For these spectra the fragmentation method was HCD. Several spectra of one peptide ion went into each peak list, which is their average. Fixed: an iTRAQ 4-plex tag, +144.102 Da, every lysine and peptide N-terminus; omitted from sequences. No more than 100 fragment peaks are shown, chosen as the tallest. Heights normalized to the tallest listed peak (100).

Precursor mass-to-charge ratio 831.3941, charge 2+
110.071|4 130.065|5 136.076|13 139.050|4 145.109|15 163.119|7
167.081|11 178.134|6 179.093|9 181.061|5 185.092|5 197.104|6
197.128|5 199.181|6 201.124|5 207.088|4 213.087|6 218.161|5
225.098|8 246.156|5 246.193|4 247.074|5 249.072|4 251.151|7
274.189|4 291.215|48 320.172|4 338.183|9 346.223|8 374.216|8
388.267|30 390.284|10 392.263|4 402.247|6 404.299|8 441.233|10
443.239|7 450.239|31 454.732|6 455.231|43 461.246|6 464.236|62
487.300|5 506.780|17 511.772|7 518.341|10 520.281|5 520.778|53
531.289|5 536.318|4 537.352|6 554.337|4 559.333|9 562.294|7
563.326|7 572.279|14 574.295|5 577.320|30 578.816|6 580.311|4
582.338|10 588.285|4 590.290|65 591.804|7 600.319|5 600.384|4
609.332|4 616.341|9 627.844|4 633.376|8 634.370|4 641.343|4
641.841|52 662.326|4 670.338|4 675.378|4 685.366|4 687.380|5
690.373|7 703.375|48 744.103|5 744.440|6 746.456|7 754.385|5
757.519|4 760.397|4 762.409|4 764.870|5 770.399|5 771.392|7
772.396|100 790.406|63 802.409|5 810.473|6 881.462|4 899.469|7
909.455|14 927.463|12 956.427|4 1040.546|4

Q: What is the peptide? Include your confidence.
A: TQSELSHLLEMDD
Chance of being right: 99%

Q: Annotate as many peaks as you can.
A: 110.071 (imm(H)); 145.109 (tag ion); 197.104 (internal-SH-CO); 201.124 (internal-LS); 207.088 (internal-SH-H2O); 218.161 (a1); 225.098 (internal-SH); 246.156 (b1); 247.074 (internal-MD); 249.072 (y2); 251.151 (internal-HL); 320.172 (internal-LSH-H2O); 338.183 (internal-LSH); 346.223 (a2); 374.216 (b2); 443.239 (b3-H2O); 455.231 (b7-H2O++); 461.246 (b3); 464.236 (b7++); 511.772 (b8-H2O++); 520.778 (b8++); 562.294 (a4); 572.279 (b4-H2O); 577.320 (b9++); 590.290 (b4); 641.841 (b10++); 675.378 (a5); 685.366 (b5-H2O); 703.375 (b5); 762.409 (a6); 764.870 (b12++); 772.396 (b6-H2O); 790.406 (b6); 899.469 (a7); 909.455 (b7-H2O); 927.463 (b7); 1040.546 (b8)

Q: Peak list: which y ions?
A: y2.